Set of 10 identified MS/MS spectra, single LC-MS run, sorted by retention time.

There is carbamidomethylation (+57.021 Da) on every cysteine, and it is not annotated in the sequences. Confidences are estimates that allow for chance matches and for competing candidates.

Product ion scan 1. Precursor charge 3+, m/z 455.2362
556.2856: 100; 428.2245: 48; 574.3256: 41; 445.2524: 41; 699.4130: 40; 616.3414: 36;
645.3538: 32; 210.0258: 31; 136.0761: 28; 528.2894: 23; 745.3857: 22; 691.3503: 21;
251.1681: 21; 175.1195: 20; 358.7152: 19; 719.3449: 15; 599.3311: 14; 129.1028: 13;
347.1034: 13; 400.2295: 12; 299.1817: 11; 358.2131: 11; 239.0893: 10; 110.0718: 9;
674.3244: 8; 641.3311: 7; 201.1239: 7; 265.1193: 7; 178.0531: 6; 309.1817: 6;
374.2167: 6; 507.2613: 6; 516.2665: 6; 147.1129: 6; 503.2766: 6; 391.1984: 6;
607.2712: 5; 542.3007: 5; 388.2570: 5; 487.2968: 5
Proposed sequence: RAAEQYAADLQK - 99%
Precursor mass error: -1.8 ppm
Share of listed intensity explained: 49%
Cleavages seen: 8 of 11
Ion assignments: 147.1129 is y1; 388.2570 is y3; 503.2766 is y4; 574.3256 is y5; 645.3538 is y6; 299.1817 is b3; 428.2245 is b4; 556.2856 is b5; 719.3449 is b6; 129.1028 is y1-18; 400.2295 is a4; 528.2894 is a5; 691.3503 is a6; 136.0761 is Y immonium

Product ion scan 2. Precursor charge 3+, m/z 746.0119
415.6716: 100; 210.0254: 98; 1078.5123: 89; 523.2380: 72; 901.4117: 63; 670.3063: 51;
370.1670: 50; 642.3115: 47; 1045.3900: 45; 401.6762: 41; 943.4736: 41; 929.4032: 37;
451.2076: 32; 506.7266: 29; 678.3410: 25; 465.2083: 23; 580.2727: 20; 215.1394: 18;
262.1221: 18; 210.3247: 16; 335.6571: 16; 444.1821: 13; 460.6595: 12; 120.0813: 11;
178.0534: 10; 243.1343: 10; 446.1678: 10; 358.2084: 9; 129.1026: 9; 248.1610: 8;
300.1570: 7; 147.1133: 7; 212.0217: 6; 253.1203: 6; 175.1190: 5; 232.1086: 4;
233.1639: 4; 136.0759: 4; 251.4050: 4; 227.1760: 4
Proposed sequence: RGDGHFCVTQAM(+15.99)QQDLQTK - 90%
Precursor mass error: -1.0 ppm
Share of listed intensity explained: 55%
Cleavages seen: 7 of 18
Ion assignments: 147.1133 is y1; 248.1610 is y2; 1078.5123 is y9; 523.2380 is b5; 262.1221 is b5(2+); 670.3063 is b6; 335.6571 is b6(2+); 415.6716 is b7(2+); 929.4032 is b8; 465.2083 is b8(2+); 129.1026 is y1-18; 358.2084 is y3-18; 253.1203 is b5-18(2+); 506.7266 is b9-18(2+); 642.3115 is a6; 901.4117 is a8; 120.0813 is F immonium

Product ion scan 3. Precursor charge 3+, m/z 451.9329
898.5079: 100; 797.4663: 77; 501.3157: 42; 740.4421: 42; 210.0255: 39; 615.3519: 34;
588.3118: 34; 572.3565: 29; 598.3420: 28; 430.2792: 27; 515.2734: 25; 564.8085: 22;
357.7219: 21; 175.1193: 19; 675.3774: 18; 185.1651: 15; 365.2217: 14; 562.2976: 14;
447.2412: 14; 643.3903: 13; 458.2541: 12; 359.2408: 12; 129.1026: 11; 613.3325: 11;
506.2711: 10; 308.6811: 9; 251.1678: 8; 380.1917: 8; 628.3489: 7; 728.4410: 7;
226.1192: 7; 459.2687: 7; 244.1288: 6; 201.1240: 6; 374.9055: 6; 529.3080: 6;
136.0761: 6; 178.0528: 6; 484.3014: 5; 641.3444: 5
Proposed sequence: LVDKTGPAAAAALR - 99%
Precursor mass error: -0.5 ppm
Share of listed intensity explained: 50%
Cleavages seen: 9 of 13
Ion assignments: 175.1193 is y1; 359.2408 is y3; 430.2792 is y4; 501.3157 is y5; 572.3565 is y6; 643.3903 is y7; 740.4421 is y8; 797.4663 is y9; 898.5079 is y10; 185.1651 is a2; 226.1192 is internal GPA; 244.1288 is internal DK

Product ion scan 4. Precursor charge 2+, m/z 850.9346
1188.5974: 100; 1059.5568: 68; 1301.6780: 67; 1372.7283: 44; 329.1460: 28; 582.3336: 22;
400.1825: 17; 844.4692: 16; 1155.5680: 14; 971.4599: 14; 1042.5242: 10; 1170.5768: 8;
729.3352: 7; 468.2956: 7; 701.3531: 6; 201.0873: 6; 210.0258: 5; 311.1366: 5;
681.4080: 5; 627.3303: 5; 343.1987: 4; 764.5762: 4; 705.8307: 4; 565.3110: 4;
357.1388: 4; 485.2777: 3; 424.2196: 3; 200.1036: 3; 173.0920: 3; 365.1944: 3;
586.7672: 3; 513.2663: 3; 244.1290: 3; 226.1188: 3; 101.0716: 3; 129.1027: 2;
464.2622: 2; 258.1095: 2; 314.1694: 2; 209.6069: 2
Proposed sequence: AEQALESQYVNHLAK - 99%
Precursor mass error: +1.0 ppm
Share of listed intensity explained: 85%
Cleavages seen: 10 of 14
Ion assignments: 468.2956 is y4; 582.3336 is y5; 681.4080 is y6; 844.4692 is y7; 1059.5568 is y9; 1188.5974 is y10; 1301.6780 is y11; 1372.7283 is y12; 201.0873 is b2; 329.1460 is b3; 400.1825 is b4; 513.2663 is b5; 729.3352 is b7; 129.1027 is y1-18; 565.3110 is y5-17; 1042.5242 is y9-17; 1170.5768 is y10-18; 311.1366 is b3-18; 173.0920 is a2; 200.1036 is internal QA; 258.1095 is internal EQ; 314.1694 is internal ALE; 365.1944 is internal NHL; 464.2622 is internal VNHL; 101.0716 is Q immonium

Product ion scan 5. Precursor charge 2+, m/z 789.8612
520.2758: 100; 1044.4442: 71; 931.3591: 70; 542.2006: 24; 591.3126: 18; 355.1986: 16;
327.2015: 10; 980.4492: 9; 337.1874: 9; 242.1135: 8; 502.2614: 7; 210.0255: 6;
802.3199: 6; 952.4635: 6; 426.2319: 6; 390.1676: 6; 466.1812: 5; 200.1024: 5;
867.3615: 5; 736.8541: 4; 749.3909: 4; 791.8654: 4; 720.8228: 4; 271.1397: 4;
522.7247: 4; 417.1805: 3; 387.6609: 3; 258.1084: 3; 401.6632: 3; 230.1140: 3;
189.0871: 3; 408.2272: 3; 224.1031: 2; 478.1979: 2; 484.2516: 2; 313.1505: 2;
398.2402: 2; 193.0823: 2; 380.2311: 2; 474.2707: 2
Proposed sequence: HM(+15.99)EQPYELLGATSS - 90%
Precursor mass error: +3.0 ppm
Share of listed intensity explained: 47%
Cleavages seen: 5 of 13
Ion assignments: 193.0823 is y2; 542.2006 is b4; 802.3199 is b6; 931.3591 is b7; 466.1812 is b7(2+); 1044.4442 is b8; 522.7247 is b8(2+); 867.3615 is b7-64; 980.4492 is b8-64; 189.0871 is internal TS; 230.1140 is internal GAT; 258.1084 is internal EQ; 390.1676 is internal PYE

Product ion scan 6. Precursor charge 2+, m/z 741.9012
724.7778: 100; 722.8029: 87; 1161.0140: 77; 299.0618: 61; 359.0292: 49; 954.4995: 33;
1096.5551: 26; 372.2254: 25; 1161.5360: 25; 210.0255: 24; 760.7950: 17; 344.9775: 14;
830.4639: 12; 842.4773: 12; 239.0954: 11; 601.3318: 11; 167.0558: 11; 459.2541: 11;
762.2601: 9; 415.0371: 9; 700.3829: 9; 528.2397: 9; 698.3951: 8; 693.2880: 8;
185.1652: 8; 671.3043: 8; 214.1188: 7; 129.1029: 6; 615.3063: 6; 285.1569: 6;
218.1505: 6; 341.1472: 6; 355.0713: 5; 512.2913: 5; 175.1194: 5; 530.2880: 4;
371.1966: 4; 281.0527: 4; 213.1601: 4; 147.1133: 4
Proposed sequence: GGEAAAAIAAVAASPGAK - 90%
Precursor mass error: +2.7 ppm
Share of listed intensity explained: 12%
Cleavages seen: 8 of 17
Ion assignments: 147.1133 is y1; 218.1505 is y2; 372.2254 is y4; 459.2541 is y5; 530.2880 is y6; 601.3318 is y7; 842.4773 is y10; 528.2397 is b7; 129.1029 is y1-18

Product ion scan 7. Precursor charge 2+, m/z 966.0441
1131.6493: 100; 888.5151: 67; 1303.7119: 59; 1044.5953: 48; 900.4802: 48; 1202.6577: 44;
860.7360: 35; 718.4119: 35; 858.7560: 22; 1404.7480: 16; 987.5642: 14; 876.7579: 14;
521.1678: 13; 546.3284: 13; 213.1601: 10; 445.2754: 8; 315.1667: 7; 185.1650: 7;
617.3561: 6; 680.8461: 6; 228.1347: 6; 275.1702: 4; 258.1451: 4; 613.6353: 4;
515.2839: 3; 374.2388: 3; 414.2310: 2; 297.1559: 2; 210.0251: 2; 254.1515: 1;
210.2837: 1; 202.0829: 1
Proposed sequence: LVINSTTASGVGITATAVQK - 99%
Precursor mass error: +0.1 ppm
Share of listed intensity explained: 83%
Cleavages seen: 14 of 19
Ion assignments: 275.1702 is y2; 374.2388 is y3; 445.2754 is y4; 546.3284 is y5; 617.3561 is y6; 718.4119 is y7; 888.5151 is y9; 987.5642 is y10; 1044.5953 is y11; 1131.6493 is y12; 1202.6577 is y13; 1303.7119 is y14; 1404.7480 is y15; 213.1601 is b2; 258.1451 is y2-17; 900.4802 is y19-18(2+); 185.1650 is a2; 202.0829 is internal NS; 228.1347 is internal IN; 297.1559 is internal INS-18; 315.1667 is internal INS; 414.2310 is internal VINS

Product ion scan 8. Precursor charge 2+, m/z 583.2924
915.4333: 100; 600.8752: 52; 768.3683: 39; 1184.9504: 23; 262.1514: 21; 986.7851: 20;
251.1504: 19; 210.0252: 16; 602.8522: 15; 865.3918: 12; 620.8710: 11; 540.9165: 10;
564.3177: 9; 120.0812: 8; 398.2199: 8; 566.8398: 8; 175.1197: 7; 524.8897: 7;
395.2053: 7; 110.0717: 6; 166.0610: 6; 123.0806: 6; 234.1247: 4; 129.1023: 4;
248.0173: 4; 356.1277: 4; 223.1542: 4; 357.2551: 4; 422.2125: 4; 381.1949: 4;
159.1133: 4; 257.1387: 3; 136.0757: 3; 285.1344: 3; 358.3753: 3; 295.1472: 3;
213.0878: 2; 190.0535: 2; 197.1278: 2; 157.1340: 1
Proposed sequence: LHFFFPDSR - 99%
Precursor mass error: -1.2 ppm
Share of listed intensity explained: 49%
Cleavages seen: 5 of 8
Ion assignments: 175.1197 is y1; 262.1514 is y2; 768.3683 is y6; 915.4333 is y7; 251.1504 is b2; 398.2199 is b3; 395.2053 is b6(2+); 223.1542 is a2; 213.0878 is internal PD; 257.1387 is internal HF-28; 285.1344 is internal HF; 110.0717 is H immonium; 120.0812 is F immonium

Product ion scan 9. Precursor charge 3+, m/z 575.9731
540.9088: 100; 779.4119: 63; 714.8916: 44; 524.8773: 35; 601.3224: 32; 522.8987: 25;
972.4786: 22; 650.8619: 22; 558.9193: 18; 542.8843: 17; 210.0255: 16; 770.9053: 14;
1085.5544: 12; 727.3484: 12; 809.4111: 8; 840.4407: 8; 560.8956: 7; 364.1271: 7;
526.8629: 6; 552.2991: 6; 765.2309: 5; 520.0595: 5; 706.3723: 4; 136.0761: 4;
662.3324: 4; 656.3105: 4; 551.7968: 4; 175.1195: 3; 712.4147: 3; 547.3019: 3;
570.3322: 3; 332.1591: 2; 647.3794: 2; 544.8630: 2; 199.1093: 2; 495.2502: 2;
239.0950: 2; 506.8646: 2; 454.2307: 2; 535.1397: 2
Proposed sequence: APEQVVLYFNAYRR - 99%
Precursor mass error: -1.4 ppm
Share of listed intensity explained: 46%
Cleavages seen: 8 of 13
Ion assignments: 175.1195 is y1; 495.2502 is y7(2+); 551.7968 is y8(2+); 601.3224 is y9(2+); 650.8619 is y10(2+); 714.8916 is y11(2+); 779.4119 is y12(2+); 552.2991 is y13(3+); 662.3324 is y5-17; 809.4111 is y6-17; 972.4786 is y7-17; 1085.5544 is y8-17; 706.3723 is y11-17(2+); 770.9053 is y12-17(2+); 454.2307 is internal PEQV; 136.0761 is Y immonium

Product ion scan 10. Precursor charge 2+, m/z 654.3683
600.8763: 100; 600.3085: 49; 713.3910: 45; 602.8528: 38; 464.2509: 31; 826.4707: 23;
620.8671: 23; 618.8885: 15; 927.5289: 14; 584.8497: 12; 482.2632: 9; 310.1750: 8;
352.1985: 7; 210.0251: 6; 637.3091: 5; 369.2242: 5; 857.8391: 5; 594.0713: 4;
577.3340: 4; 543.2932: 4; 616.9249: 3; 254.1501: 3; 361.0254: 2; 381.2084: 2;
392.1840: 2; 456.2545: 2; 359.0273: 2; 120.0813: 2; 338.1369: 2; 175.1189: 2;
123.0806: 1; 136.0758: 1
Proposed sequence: (-17.03)-QVVATLLGSSPPR - 99%
Precursor mass error: -1.9 ppm
Share of listed intensity explained: 48%
Cleavages seen: 9 of 12
Ion assignments: 175.1189 is y1; 369.2242 is y3; 456.2545 is y4; 543.2932 is y5; 600.3085 is y6; 713.3910 is y7; 826.4707 is y8; 927.5289 is y9; 310.1750 is b3; 381.2084 is b4; 482.2632 is b5; 352.1985 is y3-17; 464.2509 is b5-18; 577.3340 is b6-18

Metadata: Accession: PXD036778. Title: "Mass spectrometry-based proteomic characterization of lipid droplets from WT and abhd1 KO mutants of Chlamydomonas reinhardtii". Material from Chlamydomonas reinhardtii was analysed. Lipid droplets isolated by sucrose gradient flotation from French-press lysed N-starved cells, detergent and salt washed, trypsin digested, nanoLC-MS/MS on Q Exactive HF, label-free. Recorded for this sample: material: isolated lipid droplets; treatment: nitrogen starvation; genotype: wild type. Proteins were digested with trypsin. Measured on Q Exactive HF.